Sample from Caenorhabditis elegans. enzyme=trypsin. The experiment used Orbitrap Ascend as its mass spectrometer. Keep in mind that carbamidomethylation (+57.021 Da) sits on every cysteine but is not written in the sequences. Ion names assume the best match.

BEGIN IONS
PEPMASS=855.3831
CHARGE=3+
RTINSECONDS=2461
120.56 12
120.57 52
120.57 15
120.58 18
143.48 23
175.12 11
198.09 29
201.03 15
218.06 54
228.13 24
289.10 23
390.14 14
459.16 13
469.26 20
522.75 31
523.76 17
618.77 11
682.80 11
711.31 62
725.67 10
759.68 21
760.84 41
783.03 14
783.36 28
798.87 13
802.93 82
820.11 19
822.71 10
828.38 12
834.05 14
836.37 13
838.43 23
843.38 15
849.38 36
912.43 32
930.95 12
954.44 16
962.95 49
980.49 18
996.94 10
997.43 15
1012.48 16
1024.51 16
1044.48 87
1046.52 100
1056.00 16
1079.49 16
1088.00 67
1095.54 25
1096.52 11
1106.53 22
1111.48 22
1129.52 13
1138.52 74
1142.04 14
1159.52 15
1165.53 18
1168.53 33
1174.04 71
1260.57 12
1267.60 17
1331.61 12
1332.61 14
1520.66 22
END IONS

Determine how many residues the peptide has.
The peptide has 23 residues.

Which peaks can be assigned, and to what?
y1 175.12 | b2 218.06 | int(LN) 228.13 | b3 289.10 | b4 390.14 | b5-H2O 459.16 | y3 469.26 | y8^2 522.75 | y21^3 783.03 | y21^3 M+1 783.36 | y14^2 798.87 | prec-CH4SO^3 834.05 | y22^3 836.37 | prec-H2O^3 849.38 | y16^2 912.43 | y17-CH4SO^2 930.95 | y17-NH3^2 954.44 | y17^2 962.95 | y8-CH4SO 980.49 | y8 1044.48 | y19-CH4SO^2 1056.00 | y19-NH3^2 1079.49 | y19^2 1088.00 | y20-CH4SO^2 1106.53 | y20-H2O^2 1129.52 | y20^2 1138.52 | y21-CH4SO^2 1142.04 | y9 1159.52 | y21-NH3^2 1165.53 | y21^2 1174.04 | y10 1260.57 | y11-CH4SO 1267.60 | y11 1331.61 | y11 M+1 1332.61

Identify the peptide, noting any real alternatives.
1. GCATSYTLNGHAATN[+0.9840]GKM[+15.9949]QDFFR [secure]